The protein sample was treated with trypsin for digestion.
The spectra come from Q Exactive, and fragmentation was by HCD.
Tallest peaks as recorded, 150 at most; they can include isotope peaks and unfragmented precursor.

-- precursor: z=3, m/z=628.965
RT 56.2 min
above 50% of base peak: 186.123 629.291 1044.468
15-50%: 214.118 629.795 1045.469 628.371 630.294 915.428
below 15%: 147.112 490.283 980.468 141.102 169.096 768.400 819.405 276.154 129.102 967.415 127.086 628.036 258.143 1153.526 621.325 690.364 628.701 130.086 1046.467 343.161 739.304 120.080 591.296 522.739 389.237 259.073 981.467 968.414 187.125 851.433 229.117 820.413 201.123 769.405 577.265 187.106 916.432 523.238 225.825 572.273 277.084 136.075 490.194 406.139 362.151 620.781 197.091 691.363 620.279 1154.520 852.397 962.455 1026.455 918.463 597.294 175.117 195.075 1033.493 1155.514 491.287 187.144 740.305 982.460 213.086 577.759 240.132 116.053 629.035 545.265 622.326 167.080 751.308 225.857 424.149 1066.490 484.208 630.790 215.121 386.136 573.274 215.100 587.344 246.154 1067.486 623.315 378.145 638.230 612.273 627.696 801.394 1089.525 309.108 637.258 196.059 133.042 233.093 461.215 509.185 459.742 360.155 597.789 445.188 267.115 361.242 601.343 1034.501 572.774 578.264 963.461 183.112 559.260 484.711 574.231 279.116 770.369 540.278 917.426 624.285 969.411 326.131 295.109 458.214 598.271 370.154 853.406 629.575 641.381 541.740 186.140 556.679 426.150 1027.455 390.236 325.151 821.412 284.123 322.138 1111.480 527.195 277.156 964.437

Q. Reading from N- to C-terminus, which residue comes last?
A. It is lysine (K).

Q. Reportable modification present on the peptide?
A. Yes, report carbamidomethylation on C4.

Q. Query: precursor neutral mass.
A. Computed: 1883.873 Da. Method: (m/z − 1.00728) × 3.

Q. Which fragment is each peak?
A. [(147.11, "y1"), (361.24, "y3"), (591.30, "y5"), (690.36, "y6"), (819.41, "y7"), (918.46, "y8"), (459.74, "y8^2"), (1033.49, "y9"), (461.22, "b4"), (624.29, "b5"), (739.30, "b6"), (370.15, "b6^2"), (852.40, "b7"), (967.42, "b8"), (484.21, "b8^2"), (1066.49, "b9"), (598.27, "b10^2"), (129.10, "y1-H2O"), (130.09, "y1-NH3"), (801.39, "y7-H2O"), (133.04, "imm. C(cam)"), (136.08, "imm. Y"), (484.71, "b8^2 isotope"), (691.36, "y6 isotope"), (740.31, "b6 isotope"), (820.41, "y7 isotope"), (821.41, "y7 2nd isotope"), (853.41, "b7 isotope"), (968.41, "b8 isotope"), (969.41, "b8 2nd isotope"), (1034.50, "y9 isotope"), (1067.49, "b9 isotope")]

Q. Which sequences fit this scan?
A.
1. KTAC[Carbamidomethyl]YDIDVEVDDTLK - 0.99
Further peaks fit a co-eluting peptide: NVEM[Oxidation]FMTIEK, 2+, precursor 629.29. Ions: b2 214.12, y2 276.15, b3 343.16, y3 389.24, b4 490.19, y4 490.28, y5 621.33, b5 637.26, y7 915.43, y8 1044.47, b9 1111.48